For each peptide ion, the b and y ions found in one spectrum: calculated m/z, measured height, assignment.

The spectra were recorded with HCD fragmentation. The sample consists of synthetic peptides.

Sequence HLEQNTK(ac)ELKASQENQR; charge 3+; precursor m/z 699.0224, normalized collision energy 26
175.119 / 0.01 y1
251.150 / 0.34 b2
380.193 / 0.07 b3
417.220 / 0.03 y3
447.227 / 0.03 b7^2
480.746 / 0.07 y8^2
508.251 / 0.02 b4
511.749 / 0.03 b8^2
537.289 / 0.15 y9^2
667.857 / 0.11 b11^2
674.322 / 0.03 y5
686.863 / 0.02 y11^2
737.386 / 0.03 y12^2
761.354 / 0.14 y6
794.408 / 0.08 y13^2
832.391 / 0.29 y7
858.437 / 0.10 y14^2
893.448 / 0.03 b7
922.958 / 1.00 y15^2
960.486 / 0.08 y8
979.500 / 0.44 y16^2
1022.490 / 0.18 b8
1073.570 / 0.03 y9
1135.574 / 0.15 b9

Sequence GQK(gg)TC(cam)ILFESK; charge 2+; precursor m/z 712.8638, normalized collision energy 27
147.113 / 0.08 y1
186.087 / 0.21 b2
234.145 / 0.42 y2
363.187 / 0.26 y3
428.225 / 0.52 b3
510.256 / 0.45 y4
529.273 / 0.10 b4
620.324 / 0.74 y9^2
623.340 / 0.36 y5
684.353 / 0.16 y10^2
689.304 / 0.04 b5
736.424 / 0.15 y6
802.388 / 0.10 b6
896.455 / 0.44 y7
915.472 / 0.16 b7
997.502 / 1.00 y8
1062.540 / 0.09 b8
1191.583 / 0.11 b9
1239.640 / 0.39 y9
1278.615 / 0.02 b10

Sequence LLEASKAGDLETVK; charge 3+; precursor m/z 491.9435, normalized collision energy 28
147.113 / 0.05 y1
227.175 / 0.16 b2
246.181 / 0.02 y2
347.229 / 0.04 y3
356.218 / 0.01 b3
480.772 / 0.04 y9^2
524.288 / 0.10 y10^2
559.806 / 0.21 y11^2
589.356 / 0.05 y5
624.328 / 1.00 y12^2
680.870 / 0.33 y13^2
704.383 / 0.01 y6
761.404 / 0.09 y7
832.441 / 0.17 y8
960.536 / 0.02 y9
1047.568 / 0.03 y10

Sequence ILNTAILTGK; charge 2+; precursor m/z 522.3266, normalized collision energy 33
147.113 / 0.10 y1
204.134 / 0.17 y2
227.175 / 0.35 b2
305.182 / 0.29 y3
341.218 / 0.06 b3
418.266 / 0.35 y4
442.266 / 0.01 b4
513.303 / 0.07 b5
531.350 / 0.21 y5
602.387 / 0.26 y6
703.435 / 0.28 y7
817.478 / 1.00 y8
930.562 / 0.29 y9

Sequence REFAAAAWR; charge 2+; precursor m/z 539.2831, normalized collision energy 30
175.119 / 1.00 y1
286.151 / 0.13 b2
323.669 / 0.04 b6^2
359.188 / 0.03 b7^2
361.198 / 0.07 y2
432.235 / 0.05 y3
433.219 / 0.04 b3
452.227 / 0.03 b8^2
503.272 / 0.10 y4
504.257 / 0.06 b4
574.310 / 0.12 y5
575.294 / 0.13 b5
645.347 / 0.14 y6
646.331 / 0.33 b6
717.368 / 0.95 b7
792.415 / 0.39 y7
903.447 / 0.51 b8
921.458 / 0.48 y8

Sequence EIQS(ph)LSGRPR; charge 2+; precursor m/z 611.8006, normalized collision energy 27
175.119 / 0.54 y1
243.134 / 0.20 b2
272.172 / 1.00 y2
371.193 / 0.25 b3
426.708 / 0.24 y7^2
485.294 / 0.65 y4
490.737 / 0.16 y8^2
547.279 / 0.16 y9^2
572.326 / 0.19 y5
852.409 / 0.71 y7
951.430 / 0.35 b8
980.467 / 0.51 y8

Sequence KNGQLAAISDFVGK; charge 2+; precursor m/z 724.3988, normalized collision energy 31
147.113 / 0.36 y1
204.134 / 1.00 y2
303.203 / 0.38 y3
450.271 / 0.24 y4
499.767 / 0.07 b10^2
541.309 / 0.07 b5
565.298 / 0.05 y5
612.346 / 0.22 b6
652.330 / 0.43 y6
660.351 / 0.05 y13^2
683.383 / 0.24 b7
765.414 / 0.33 y7
796.468 / 0.22 b8
836.451 / 0.38 y8
907.488 / 0.52 y9
998.527 / 0.50 b10
1020.572 / 0.29 y10
1145.595 / 0.36 b11
1205.652 / 0.31 y12
1244.663 / 0.24 b12
1301.685 / 0.09 b13
1319.695 / 0.36 y13

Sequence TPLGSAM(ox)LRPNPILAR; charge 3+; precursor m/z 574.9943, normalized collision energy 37
175.119 / 0.20 y1
199.108 / 0.27 b2
246.156 / 0.04 y2
312.192 / 0.06 b3
342.214 / 0.04 y6^2
359.240 / 0.04 y3
369.213 / 0.02 b4
468.791 / 0.02 y8^2
525.333 / 0.08 y9^2
527.282 / 0.02 b6
569.377 / 0.06 y5
598.850 / 0.04 y10^2
634.369 / 0.08 y11^2
677.885 / 0.14 y12^2
706.396 / 1.00 y13^2
762.938 / 0.55 y14^2
780.473 / 0.29 y7
811.464 / 0.04 y15^2

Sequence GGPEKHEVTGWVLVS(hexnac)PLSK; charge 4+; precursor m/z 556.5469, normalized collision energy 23
234.145 / 0.02 y2
417.709 / 0.07 b8^2
444.282 / 0.14 y4
468.233 / 0.12 b9^2
496.743 / 0.06 b10^2
589.783 / 0.56 b11^2
639.317 / 1.00 b12^2
671.361 / 0.07 y16^3
695.859 / 0.53 b13^2
734.393 / 0.01 y5
745.394 / 0.15 b14^2
833.461 / 0.06 y6
834.410 / 0.05 b8
935.458 / 0.04 b9
1178.559 / 0.02 b11

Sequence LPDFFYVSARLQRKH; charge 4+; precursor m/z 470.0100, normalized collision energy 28
156.077 / 0.06 y1
211.144 / 0.03 b2
326.171 / 0.03 b3
332.533 / 0.03 y8^3
365.556 / 0.05 y9^3
419.911 / 0.02 y10^3
454.780 / 0.06 y7^2
468.933 / 0.02 y11^3
473.239 / 0.07 b4
498.297 / 1.00 y8^2
517.956 / 0.02 y12^3
547.831 / 0.60 y9^2
556.299 / 0.03 y13^3
588.650 / 0.45 y14^3
620.308 / 0.10 b5
629.362 / 0.34 y10^2
702.897 / 0.20 y11^2
776.431 / 0.11 y12^2
783.371 / 0.06 b6
833.944 / 0.11 y13^2

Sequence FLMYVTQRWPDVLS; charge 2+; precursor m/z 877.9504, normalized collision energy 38
219.134 / 0.08 y2
261.160 / 1.00 b2
392.200 / 0.20 b3
530.282 / 0.08 y5
555.264 / 0.10 b4
654.332 / 0.05 b5
682.354 / 0.02 y11^2
872.462 / 0.09 y7
883.438 / 0.29 b7
1000.521 / 0.07 y8
1039.539 / 0.17 b8
1101.569 / 0.37 y9
1200.637 / 0.22 y10
1225.619 / 0.03 b9
1363.700 / 0.20 y11
1437.698 / 0.19 b11
1494.741 / 0.13 y12